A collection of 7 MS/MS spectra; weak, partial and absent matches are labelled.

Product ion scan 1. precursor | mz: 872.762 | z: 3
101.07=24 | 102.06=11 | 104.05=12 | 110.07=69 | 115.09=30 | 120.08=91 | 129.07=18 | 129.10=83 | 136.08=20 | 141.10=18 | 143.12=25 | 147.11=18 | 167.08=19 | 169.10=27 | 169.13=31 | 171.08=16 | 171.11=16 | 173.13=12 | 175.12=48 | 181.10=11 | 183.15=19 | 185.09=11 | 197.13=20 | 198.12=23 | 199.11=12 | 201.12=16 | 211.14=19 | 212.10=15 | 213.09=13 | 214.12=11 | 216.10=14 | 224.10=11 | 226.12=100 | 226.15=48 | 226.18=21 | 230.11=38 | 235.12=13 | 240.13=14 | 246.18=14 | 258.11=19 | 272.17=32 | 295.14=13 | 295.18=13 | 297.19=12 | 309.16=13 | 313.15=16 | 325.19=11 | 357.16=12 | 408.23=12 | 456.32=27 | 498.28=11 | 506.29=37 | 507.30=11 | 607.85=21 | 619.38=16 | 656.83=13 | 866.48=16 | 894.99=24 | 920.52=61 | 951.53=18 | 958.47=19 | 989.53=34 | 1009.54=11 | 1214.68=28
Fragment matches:
175.12: y(1)
272.17: y(2)
506.29: y(4)
619.38: y(5)
920.52: y(8)
656.83: y(11)++
989.53: y(9)-H3PO4
1214.68: y(11)-H3PO4
607.85: y(11)-H3PO4++
1009.54: y(20)-H3PO4++
258.11: b(3)-H2O
357.16: int. PQM
101.07: immonium Q
104.05: immonium M
110.07: immonium H
120.08: immonium F
Candidate: SSTPQMGGISGTSIPKS(ph)PGFLPHPR
Confidence: fairly high, 90%

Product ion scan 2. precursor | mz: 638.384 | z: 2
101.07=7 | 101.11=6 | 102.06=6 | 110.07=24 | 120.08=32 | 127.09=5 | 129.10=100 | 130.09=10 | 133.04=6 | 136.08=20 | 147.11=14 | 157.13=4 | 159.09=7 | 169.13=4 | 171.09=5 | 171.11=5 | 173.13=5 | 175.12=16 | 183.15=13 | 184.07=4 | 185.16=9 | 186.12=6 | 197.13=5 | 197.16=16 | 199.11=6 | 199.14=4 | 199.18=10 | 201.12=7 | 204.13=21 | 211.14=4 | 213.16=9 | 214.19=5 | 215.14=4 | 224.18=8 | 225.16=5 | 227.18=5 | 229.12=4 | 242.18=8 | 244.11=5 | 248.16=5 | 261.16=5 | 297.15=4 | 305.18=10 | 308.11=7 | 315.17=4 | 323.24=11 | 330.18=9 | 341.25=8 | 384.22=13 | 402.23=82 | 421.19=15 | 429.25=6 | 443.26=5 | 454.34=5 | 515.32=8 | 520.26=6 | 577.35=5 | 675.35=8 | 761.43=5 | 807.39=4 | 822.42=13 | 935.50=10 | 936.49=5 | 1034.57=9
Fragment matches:
147.11: y(1)
204.13: y(2)
305.18: y(3)
402.23: y(4)
515.32: y(5)
675.35: y(6)
822.42: y(7)
935.50: y(8)
1034.57: y(9)
242.18: b(2)
341.25: b(3)
454.34: b(4)
761.43: b(6)
129.10: y(1)-H2O
130.09: y(1)-NH3
186.12: y(2)-H2O
384.22: y(4)-H2O
224.18: b(2)-H2O
225.16: b(2)-NH3
323.24: b(3)-H2O
429.25: b(7)-NH3++
101.11: a(1)
214.19: a(2)
171.11: int. PT-CO
183.15: int. IP-CO
185.16: int. LV-CO
199.11: int. PT
211.14: int. IP
213.16: int. LV
261.16: int. LF
308.11: int. FC(cam)
421.19: int. LFC(cam)
520.26: int. VLFC(cam)
120.08: immonium F
133.04: immonium C(cam)
Candidate: KLVLFC(cam)IPTGK
Confidence: fairly high, 90%

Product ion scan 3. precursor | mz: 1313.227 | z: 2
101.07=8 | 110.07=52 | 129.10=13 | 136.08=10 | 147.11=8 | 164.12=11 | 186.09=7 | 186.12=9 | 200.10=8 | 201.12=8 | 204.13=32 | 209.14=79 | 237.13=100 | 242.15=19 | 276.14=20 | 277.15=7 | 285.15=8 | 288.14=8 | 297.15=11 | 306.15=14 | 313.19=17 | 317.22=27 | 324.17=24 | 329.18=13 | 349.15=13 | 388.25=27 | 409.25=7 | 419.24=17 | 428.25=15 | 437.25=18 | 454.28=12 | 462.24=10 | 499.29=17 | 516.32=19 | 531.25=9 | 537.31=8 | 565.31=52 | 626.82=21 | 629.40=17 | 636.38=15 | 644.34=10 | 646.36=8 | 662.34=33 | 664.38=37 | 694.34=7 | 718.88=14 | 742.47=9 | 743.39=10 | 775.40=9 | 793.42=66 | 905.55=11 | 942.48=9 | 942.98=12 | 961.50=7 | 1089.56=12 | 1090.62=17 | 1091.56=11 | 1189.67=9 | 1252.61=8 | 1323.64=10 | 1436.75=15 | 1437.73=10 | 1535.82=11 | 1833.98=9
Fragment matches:
147.11: y(1)
204.13: y(2)
317.22: y(3)
388.25: y(4)
516.32: y(5)
629.40: y(6)
742.47: y(7)
905.55: y(8)
1090.62: y(10)
1189.67: y(11)
237.13: b(2)
324.17: b(3)
437.25: b(4)
565.31: b(5)
664.38: b(6)
793.42: b(7)
961.50: b(9)
1089.56: b(10)
1252.61: b(11)
1323.64: b(12)
662.34: b(12)++
1436.75: b(13)
718.88: b(13)++
1535.82: b(14)
942.48: b(17)++
129.10: y(1)-H2O
186.12: y(2)-H2O
499.29: y(5)-NH3
306.15: b(3)-H2O
419.24: b(4)-H2O
646.36: b(6)-H2O
775.40: b(7)-H2O
209.14: a(2)
409.25: a(4)
537.31: a(5)
636.38: a(6)
186.09: int. GQ
200.10: int. AQ
201.12: int. SL
242.15: int. LQ
277.15: int. YL
285.15: int. VGQ
297.15: int. PAQ
313.19: int. IQA
329.18: int. SLQ
349.15: int. GQY
428.25: int. VSLQ
531.25: int. PAQYA
644.34: int. PAQYAI
101.07: immonium Q
110.07: immonium H
136.08: immonium Y
942.98: b(17)++ iso1
Candidate: HVSLQVEPAQYAIVGQYLIQAIGK
Confidence: high, 99%

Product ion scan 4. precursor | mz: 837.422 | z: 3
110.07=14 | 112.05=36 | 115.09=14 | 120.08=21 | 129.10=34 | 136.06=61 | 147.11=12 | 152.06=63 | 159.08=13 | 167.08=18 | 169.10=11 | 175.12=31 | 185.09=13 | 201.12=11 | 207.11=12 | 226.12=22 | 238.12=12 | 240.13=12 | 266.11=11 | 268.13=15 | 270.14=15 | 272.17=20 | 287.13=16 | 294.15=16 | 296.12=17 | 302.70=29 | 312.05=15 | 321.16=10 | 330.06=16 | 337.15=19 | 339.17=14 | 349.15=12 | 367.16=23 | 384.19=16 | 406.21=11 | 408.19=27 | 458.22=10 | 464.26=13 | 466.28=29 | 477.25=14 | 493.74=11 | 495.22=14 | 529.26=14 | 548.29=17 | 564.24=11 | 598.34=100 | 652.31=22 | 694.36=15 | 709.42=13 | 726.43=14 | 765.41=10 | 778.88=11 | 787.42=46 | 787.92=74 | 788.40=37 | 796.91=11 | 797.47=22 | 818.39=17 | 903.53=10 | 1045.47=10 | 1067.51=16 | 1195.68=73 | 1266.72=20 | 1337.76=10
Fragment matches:
175.12: y(1)
272.17: y(2)
598.34: y(6)
726.43: y(7)
797.47: y(8)
1195.68: y(12)
1266.72: y(13)
1337.76: y(14)
226.12: b(2)
384.19: b(4)
207.11: y(4)-NH3++
296.12: b(3)-NH3
367.16: b(4)-NH3
495.22: b(5)-NH3
652.31: b(7)-H2O
240.13: int. PAA
287.13: int. SAQ
Candidate: QPSAQSAPS(ph)PAAAAPSTLAKPAGTPR
Confidence: low, 50%
Other candidates: QPSAQS(ph)APSPAAAAPSTLAKPAGTPR, low, 40%
The fragments leave the site open.

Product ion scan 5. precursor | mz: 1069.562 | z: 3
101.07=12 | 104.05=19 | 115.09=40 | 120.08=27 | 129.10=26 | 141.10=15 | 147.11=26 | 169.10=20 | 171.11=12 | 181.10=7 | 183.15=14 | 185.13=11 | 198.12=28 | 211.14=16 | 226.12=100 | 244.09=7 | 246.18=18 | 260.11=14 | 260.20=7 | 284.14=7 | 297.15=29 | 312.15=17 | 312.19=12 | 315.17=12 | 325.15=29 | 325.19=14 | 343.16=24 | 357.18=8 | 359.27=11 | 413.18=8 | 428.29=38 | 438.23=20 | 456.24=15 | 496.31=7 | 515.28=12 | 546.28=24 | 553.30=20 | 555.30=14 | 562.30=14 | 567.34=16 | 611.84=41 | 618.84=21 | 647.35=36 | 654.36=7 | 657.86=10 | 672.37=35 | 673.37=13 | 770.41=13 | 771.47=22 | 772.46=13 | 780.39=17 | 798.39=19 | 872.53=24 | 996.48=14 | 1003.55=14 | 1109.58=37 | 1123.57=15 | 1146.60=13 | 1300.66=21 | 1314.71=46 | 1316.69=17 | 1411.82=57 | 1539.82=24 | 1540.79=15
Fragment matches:
147.11: y(1)
246.18: y(2)
359.27: y(3)
771.47: y(7)
872.53: y(8)
1316.69: y(12)
244.09: b(3)
343.16: b(4)
456.24: b(5)
798.39: b(9)
996.48: b(11)
1109.58: b(12)
129.10: y(1)-H2O
325.15: b(4)-H2O
438.23: b(5)-H2O
780.39: b(9)-H2O
315.17: a(4)
770.41: a(9)
260.11: int. AMG
297.15: int. QPA
312.19: int. PTI
496.31: int. PTILA
101.07: immonium Q
104.05: immonium M
Candidate: EGGVLGDVAPTILAAMGLPQPAEM(ox)TGQNLLVK
Confidence: medium, 70%
Other candidates: EGGVLGDVAPTILAAM(ox)GLPQPAEMTGQNLLVK, very low, 15%
The fragments leave the site open.

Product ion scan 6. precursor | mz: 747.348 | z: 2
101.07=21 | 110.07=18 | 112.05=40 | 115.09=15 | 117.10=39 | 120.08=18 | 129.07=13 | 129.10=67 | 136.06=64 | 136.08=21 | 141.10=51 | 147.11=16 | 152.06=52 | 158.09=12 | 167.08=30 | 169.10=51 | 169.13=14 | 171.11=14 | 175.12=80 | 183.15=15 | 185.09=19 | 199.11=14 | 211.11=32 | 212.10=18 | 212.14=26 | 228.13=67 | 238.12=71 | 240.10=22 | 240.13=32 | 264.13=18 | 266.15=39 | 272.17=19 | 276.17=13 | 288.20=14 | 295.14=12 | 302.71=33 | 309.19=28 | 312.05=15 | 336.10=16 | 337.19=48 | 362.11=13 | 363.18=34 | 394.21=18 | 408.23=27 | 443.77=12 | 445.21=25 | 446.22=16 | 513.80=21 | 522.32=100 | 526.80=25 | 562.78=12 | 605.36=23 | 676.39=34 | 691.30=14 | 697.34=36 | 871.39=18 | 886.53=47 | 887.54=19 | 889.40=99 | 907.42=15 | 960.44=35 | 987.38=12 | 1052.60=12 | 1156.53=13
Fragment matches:
175.12: y(1)
288.20: y(2)
522.32: y(4)
228.13: b(2)
158.09: y(1)-NH3
605.36: y(5)-H3PO4
676.39: y(6)-H3PO4
886.53: y(8)-H3PO4
443.77: y(8)-H3PO4++
211.11: b(2)-NH3
101.07: immonium Q
110.07: immonium H
Candidate: VQTT(ph)PLAT(ph)PHLR
Confidence: medium, 65%
Other candidates: VQT(ph)TPLAT(ph)PHLR, very low, 30%
The fragments leave the site open.

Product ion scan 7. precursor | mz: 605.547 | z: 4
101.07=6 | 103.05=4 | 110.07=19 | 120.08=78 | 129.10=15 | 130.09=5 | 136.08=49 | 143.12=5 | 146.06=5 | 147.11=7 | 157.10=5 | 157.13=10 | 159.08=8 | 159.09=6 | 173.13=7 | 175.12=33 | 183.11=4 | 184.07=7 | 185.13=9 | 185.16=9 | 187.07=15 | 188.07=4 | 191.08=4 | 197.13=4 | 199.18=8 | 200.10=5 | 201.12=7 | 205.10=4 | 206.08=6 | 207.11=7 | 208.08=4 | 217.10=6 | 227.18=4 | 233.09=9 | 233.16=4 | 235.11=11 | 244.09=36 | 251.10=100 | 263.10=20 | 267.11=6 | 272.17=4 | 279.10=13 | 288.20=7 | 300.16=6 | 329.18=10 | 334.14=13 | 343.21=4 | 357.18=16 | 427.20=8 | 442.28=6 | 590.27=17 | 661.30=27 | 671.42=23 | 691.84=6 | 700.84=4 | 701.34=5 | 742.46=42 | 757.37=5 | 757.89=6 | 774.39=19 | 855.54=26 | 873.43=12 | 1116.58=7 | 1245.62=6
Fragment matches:
175.12: y(1)
427.20: y(3)
590.27: y(4)
661.30: y(5)
774.39: y(6)
1116.58: y(10)
1245.62: y(11)
691.84: y(12)++
279.10: b(2)
205.10: y(3)-H2O++
251.10: a(2)
129.10: int. GV-CO
157.10: int. GV
157.13: int. AL-CO
159.08: int. DA-CO
185.13: int. AL
187.07: int. DA
200.10: int. AQ
207.11: int. AY-CO
235.11: int. AY
263.10: int. FD
267.11: int. HE
300.16: int. DAL
334.14: int. FDA
101.07: immonium Q
110.07: immonium H
120.08: immonium F
136.08: immonium Y
Candidate: DYFDALAQLHESGVVLAYHDR
Confidence: fairly high, 90%

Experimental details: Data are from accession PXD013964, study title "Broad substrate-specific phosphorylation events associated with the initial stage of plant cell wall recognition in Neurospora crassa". The sample originates from Neurospora crassa. The peptides result from digestion with trypsin. The mass spectrometer used for acquisition was Q Exactive.